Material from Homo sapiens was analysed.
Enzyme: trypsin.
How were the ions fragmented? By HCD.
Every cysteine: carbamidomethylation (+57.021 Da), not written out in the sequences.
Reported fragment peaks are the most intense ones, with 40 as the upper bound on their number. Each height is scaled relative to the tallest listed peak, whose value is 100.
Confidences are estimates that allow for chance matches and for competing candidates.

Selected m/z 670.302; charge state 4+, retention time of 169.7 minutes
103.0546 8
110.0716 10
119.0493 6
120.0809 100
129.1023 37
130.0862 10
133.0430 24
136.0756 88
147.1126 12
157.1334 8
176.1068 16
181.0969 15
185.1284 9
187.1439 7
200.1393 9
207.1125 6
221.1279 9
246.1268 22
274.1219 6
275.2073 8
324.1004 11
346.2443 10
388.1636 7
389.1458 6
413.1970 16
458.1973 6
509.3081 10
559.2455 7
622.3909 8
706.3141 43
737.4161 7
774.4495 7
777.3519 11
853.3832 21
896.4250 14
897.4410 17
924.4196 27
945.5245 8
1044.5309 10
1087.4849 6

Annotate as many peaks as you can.
120.0809 is Imm-F, 136.0756 is Imm-Y, 706.3141 is b6, 129.1023 is y1-18, 924.4196 is b8, 133.0430 is Imm-C(cam), 246.1268 is int(CL-28), 853.3832 is b7, 897.4410 is y7, 896.4250 is a8, 147.1126 is y1, 324.1004 is int(YC), 346.2443 is y3, 509.3081 is y4, 130.0862 is y1-17, 200.1393 is int(AK), 221.1279 is a2, 275.2073 is y2, 622.3909 is y5, 737.4161 is y6, 388.1636 is int(CLN), 389.1458 is int(CDL), 458.1973 is int(ARDD), 274.1219 is int(CL), 1087.4849 is b9

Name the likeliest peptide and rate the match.
FTARDDFAYCLNCFCDLYAKK (confidence 0.99)